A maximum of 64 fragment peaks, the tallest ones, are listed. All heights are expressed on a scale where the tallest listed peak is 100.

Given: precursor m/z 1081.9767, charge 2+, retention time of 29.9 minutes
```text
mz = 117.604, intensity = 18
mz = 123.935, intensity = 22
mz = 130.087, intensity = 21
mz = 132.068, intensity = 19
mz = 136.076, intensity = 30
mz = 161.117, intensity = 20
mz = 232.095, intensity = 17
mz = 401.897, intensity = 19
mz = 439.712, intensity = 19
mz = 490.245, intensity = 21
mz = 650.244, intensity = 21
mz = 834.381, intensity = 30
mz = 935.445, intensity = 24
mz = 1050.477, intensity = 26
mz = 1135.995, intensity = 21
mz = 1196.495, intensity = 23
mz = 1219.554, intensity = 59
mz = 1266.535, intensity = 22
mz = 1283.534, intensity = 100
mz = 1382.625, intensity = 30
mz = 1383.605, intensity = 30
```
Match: SGSYSADLVSM(+15.99)NTSQEDVEK (strong, 90%)
Modified residues: oxidation on M11 | Molecular formula: C87H139N23O39S | Bonds covered: 7 of 19 | Species: Saccharomyces cerevisiae
Identified fragments: [(490.25, "y4"), (834.38, "y7 +SQE"), (935.45, "y8 +T"), (1196.50, "y10 +M(+15.99)N"), (1283.53, "y11 +S"), (1382.63, "y12 +V"), (232.10, "b3 +SGS"), (130.09, "y1-NH3"), (1266.54, "y11-NH3"), (650.24, "b7-H2O"), (1050.48, "b11-CH4SO"), (136.08, "immonium Y")]

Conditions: Species: Saccharomyces cerevisiae. Digestion enzyme: trypsin. Precursors were fragmented using HCD.